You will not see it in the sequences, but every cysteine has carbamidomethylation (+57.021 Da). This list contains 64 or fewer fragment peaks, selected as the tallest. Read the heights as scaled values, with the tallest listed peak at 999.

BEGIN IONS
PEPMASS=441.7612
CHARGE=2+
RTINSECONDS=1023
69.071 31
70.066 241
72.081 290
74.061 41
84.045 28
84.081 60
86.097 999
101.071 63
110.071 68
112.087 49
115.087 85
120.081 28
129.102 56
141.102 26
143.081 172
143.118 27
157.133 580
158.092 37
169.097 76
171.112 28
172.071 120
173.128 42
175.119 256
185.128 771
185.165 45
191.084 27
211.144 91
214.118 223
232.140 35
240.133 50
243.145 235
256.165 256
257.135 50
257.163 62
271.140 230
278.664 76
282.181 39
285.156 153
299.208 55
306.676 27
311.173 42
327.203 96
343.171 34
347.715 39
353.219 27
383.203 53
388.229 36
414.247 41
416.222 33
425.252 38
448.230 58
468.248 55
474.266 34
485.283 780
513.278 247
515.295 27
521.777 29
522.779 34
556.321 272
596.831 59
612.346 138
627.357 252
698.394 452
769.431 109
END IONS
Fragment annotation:
175.12	y1
388.23	y4
485.28	y5
243.15	y5++
556.32	y6
278.66	y6++
627.36	y7
698.39	y8
769.43	y9
185.13	b2
256.17	b3
327.20	b4
158.09	y1-NH3
157.13	a2
299.21	a4
115.09	internal-AA-CO
141.10	internal-AP-CO
143.08	internal-AA
169.10	internal-AP
214.12	internal-AAA
240.13	internal-AAP
285.16	internal-AAAA
311.17	internal-AAAP
70.07	Imm-P
86.10	Imm-L/I
112.09	Imm-R-NH3
Peptide call: IAAAAPAAAR - very strong
Theoretical neutral mass: 881.5083 Da | Explained intensity: 72% | Backbone bonds with an ion: 7 of 9 | Protein's organism: Frankia alni | Order not fixed by the main ion series: none

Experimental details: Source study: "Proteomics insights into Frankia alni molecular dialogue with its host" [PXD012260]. The sample was obtained from Frankia alni ACN14a. Sample conditions: strain: ACN14a. Digestion of the proteins employed trypsin. MS/MS acquired on Q Exactive.